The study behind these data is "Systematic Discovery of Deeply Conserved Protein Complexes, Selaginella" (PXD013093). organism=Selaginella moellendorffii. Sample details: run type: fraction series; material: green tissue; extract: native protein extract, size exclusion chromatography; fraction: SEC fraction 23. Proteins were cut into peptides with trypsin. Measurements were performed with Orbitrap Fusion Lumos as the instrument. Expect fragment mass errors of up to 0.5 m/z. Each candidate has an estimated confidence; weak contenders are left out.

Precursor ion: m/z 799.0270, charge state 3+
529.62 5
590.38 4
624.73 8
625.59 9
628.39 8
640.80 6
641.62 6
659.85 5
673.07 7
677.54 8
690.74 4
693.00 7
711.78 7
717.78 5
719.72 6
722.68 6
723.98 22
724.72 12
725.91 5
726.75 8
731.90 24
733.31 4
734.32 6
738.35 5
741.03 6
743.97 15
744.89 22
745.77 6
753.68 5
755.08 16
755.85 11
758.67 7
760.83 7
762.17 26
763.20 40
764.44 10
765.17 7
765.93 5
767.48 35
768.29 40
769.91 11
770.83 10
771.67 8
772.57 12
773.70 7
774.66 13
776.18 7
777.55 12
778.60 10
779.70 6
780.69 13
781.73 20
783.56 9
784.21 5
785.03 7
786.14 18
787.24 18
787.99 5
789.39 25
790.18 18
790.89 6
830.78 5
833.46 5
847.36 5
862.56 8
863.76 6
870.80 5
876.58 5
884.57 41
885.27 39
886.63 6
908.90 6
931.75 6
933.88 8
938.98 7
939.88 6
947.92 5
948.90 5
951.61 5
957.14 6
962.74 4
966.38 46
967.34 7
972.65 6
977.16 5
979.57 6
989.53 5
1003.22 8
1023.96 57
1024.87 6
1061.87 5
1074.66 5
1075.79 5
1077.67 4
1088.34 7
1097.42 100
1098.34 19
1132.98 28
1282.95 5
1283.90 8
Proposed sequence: MAFDYYASGAEDQWTLKENR
Match confidence: secure, 99%
Modified residues: none | Chemical formula: C106H151N27O35S | Calculated monoisotopic mass: 2394.0587 Da | Precursor error: +0.2 ppm | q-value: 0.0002 | Source protein: (S)-2-hydroxy-acid oxidase (SELMODRAFT_266585, D8QNN2) | Residues the ladder does not order: Y6-A7, G9-D12, Q13-R20
Fragment assignments: [(1097.42, "y18^2+"), (1023.96, "y17^2+"), (966.38, "y16^2+"), (884.57, "y15^2+"), (767.48, "y13^2+"), (1132.98, "y19^2+"), (731.90, "y18^3+"), (723.98, "y12^2+"), (628.39, "b5"), (1074.66, "y8")]